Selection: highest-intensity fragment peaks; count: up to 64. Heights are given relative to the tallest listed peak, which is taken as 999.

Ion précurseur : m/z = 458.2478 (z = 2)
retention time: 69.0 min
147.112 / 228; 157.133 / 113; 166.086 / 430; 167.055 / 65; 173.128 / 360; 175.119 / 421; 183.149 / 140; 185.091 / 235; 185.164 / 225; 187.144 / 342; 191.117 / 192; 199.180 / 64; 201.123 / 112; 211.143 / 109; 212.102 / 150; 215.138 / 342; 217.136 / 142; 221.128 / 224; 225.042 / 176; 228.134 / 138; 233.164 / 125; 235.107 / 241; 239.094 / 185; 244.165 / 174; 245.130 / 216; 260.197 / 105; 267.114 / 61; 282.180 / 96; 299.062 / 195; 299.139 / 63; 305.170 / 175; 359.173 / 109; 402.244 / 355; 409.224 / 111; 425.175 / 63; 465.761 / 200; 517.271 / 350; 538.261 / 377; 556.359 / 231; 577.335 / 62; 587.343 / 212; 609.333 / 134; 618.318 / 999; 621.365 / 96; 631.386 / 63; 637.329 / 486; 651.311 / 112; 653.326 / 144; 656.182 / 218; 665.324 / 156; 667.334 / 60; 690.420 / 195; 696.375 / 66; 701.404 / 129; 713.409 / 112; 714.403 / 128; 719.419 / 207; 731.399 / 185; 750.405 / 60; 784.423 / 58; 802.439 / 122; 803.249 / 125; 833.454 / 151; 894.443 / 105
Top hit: [Acetyl]-AALTDVQR (99%)
PTMs: acetylation on the N-terminus; Molecular formula: C38H66N12O14; Theoretical neutral mass: 914.4821 Da; Mass error: -1.2 ppm; Intensity explained: 23%; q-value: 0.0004; Precursor neutral mass: 914.481 Da
Fragment matches: 618.318 y5 | 175.119 y1 | 402.244 y3 | 517.271 y4 | 185.091 b2 | 731.399 y6 | 802.439 y7 | 784.423 y7-H2O

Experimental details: Material from Rattus norvegicus was analysed. The study asks how the activated GLP-1 receptor in pancreatic beta cells links to mitochondrial remodelling. Anti-FLAG co-immunoprecipitates from rat INS-1 832/3 cells stably expressing SNAP/FLAG-tagged human GLP-1R were analysed by label-free LC-MS/MS to define receptor interactors under vehicle versus brief agonist stimulation. Experimental condition: material: beta cell line (insulinoma cells); extract: anti-FLAG co-immunoprecipitate, on-bead tryptic digest. Enzyme: trypsin. The spectra come from Q Exactive, and fragmentation was by HCD.